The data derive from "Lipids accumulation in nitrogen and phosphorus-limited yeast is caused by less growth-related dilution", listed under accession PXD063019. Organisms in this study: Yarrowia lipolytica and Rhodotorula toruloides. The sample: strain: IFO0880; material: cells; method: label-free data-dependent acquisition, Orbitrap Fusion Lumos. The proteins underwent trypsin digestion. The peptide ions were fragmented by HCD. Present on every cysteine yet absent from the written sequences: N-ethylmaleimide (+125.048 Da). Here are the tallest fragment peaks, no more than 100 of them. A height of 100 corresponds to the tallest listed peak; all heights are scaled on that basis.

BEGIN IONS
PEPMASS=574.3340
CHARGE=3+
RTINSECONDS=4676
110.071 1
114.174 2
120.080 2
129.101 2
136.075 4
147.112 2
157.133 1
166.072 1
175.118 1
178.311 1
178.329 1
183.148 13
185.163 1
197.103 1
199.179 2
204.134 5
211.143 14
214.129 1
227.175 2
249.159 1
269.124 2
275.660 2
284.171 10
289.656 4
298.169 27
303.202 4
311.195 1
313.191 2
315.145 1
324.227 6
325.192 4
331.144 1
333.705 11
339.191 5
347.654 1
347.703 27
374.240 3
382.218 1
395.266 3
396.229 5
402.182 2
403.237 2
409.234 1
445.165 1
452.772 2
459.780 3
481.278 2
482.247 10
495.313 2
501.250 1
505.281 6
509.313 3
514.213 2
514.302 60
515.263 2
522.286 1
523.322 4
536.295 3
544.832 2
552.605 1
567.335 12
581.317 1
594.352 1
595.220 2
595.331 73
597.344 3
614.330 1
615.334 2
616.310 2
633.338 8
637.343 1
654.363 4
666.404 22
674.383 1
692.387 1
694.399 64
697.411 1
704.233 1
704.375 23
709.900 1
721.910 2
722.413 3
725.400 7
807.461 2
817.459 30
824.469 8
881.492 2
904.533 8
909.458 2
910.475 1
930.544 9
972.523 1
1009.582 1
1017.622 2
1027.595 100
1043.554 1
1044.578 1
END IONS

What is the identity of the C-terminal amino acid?
Lysine [K].

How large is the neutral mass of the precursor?
1719.980 Da, which is the difference m/z − 1.00728 multiplied by 3.

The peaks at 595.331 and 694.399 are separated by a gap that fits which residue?
gap=99.068; residue=valine (V); residue mass=99.068

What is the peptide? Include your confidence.
GRPGNLVPLLAQMAVGK
P(correct): 99%
Other candidates: nothing close

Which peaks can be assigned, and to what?
- y10, 1027.595
- b6, 595.331
- b7, 694.399
- y10^2, 514.302
- y8, 817.459
- b7^2, 347.703
- b6^2, 298.169
- y7, 704.375
- a7, 666.404
- internal-PL, 211.143
- internal-PL-CO, 183.148
- a6, 567.335
- b5, 482.247
- y9, 930.544
- b9, 904.533
- y6, 633.338
- internal-PLL, 324.227
- y5, 505.281
- y2, 204.134
- b8^2, 396.229
- b7-NH3^2, 339.191
- y3, 303.202
- b6-NH3^2, 289.656
- internal-PLLAQM, 654.363
- internal-PLLAQ, 523.322
- y4, 374.240
- b10^2, 509.313
- internal-PLLA, 395.266
- b9^2, 452.772
- y6-NH3, 616.310
- internal-LL-CO, 199.179
- y1-H2O, 129.101
- internal-AQMA, 402.182
- b10, 1017.622
- internal-PGN, 269.124
- y1, 147.112
- b11^2, 544.832
- internal-LL, 227.175
- internal-PGNLV, 481.278
- b13^2, 674.383
- internal-AQM, 331.144
- b2-NH3, 197.103
- b14^2, 709.900
- b2, 214.129
- y8^2, 409.234

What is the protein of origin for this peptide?
MICOS complex subunit MIC60 (Rt10032_c29g6867, A0A511KR48, Rhodotorula toruloides), residues 441 to 457 (shared; other genes: 3).

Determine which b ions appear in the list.
b2, b5, b6, b7, b8, b9, b10, b11, b13 and b14.

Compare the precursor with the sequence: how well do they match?
The theoretical value, m/z 574.3345, yields a relative error of -0.9 ppm.